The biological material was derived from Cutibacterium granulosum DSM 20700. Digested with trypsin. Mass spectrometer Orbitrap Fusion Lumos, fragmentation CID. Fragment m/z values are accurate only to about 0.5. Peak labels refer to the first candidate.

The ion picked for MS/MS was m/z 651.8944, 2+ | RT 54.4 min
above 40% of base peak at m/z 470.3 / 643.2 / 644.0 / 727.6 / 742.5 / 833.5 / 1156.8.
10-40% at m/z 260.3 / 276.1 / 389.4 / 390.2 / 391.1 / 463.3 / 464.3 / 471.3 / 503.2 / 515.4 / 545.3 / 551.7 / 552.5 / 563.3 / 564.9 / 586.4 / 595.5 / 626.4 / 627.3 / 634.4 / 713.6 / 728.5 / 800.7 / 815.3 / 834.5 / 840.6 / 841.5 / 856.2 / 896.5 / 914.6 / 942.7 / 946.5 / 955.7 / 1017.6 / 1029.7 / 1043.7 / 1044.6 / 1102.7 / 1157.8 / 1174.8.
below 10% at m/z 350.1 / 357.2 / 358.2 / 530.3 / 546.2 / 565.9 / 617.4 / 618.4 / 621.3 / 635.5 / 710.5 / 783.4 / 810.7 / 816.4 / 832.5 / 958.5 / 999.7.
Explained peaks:
y2 +IK 260.3
y4 +PL 470.3
y5 +R 626.4
y6 +T 727.6
y7 +L 840.6
y8 +D 955.7
y9 +F 1102.7
y10 2+ +S 595.5
b4 463.3
b7 +LTR 833.5
b9 +PL 1043.7
b10 +I 1156.8
prec-H2O 2+ 643.2
y6 M+1 728.5
b7 M+1 834.5
b9 M+1 1044.6
b10 M+1 1157.8
Suggested sequence: LSFDLTRPLIK, high
Modifications: none
Calculated mass: 1301.7707 Da
Matched intensity: 43%
Precursor neutral mass: 1301.774 Da